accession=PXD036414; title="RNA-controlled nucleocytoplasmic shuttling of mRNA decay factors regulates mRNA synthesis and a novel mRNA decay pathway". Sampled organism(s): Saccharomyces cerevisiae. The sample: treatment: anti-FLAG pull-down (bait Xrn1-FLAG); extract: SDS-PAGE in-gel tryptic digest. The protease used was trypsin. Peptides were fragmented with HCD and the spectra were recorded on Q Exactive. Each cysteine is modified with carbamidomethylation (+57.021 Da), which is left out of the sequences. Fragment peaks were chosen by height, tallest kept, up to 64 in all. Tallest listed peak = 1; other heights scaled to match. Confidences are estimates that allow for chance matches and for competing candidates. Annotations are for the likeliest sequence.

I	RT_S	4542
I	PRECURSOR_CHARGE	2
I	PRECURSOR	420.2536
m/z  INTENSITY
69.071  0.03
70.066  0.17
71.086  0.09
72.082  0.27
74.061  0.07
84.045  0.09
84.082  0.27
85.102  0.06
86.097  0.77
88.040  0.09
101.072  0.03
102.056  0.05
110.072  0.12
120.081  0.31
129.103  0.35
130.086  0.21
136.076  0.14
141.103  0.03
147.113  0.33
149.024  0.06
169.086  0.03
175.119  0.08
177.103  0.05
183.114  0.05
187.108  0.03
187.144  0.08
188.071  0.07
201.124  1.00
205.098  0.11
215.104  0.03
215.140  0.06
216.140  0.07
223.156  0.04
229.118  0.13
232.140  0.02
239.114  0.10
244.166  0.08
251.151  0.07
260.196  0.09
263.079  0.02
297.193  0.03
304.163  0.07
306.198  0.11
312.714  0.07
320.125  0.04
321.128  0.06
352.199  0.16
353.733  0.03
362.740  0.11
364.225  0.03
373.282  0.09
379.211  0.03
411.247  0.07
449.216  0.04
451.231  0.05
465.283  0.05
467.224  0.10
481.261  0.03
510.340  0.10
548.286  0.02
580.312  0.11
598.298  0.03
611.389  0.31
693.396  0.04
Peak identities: 74.061 -> immonium T | 84.082 -> immonium K-NH3 | 86.097 -> immonium L/I | 88.040 -> a1 | 110.072 -> immonium H | 129.103 -> y1-H2O | 130.086 -> y1-NH3 | 147.113 -> y1 | 187.144 -> LT-CO internal | 201.124 -> a2 | 215.140 -> LT internal | 223.156 -> HI-CO internal | 229.118 -> b2 | 239.114 -> TH internal | 251.151 -> HI internal | 260.196 -> y2 | 297.193 -> y5-H2O(2+) | 306.198 -> y5(2+) | 352.199 -> LTH internal | 353.733 -> y6-H2O(2+) | 362.740 -> y6(2+) | 373.282 -> y3 | 411.247 -> precursor-H2O(2+) | 449.216 -> b4-H2O | 465.283 -> LTHI internal | 467.224 -> b4 | 510.340 -> y4 | 580.312 -> b5 | 611.389 -> y5 | 693.396 -> b6
Top hit: DLTHILK
Estimated confidence: secure
Formula: C38H66N10O11 | Theoretical neutral mass: 838.4913 Da | Share of listed intensity explained: 68% | Bond coverage: 6 of 6 | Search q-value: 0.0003 | From protein: NET1-associated nuclear protein 1 (NAN1, Q02931) | Position in protein: 524-530 | Protein's organism: Saccharomyces cerevisiae | Observed mass: 838.493 Da | Order not shown by the fragments: none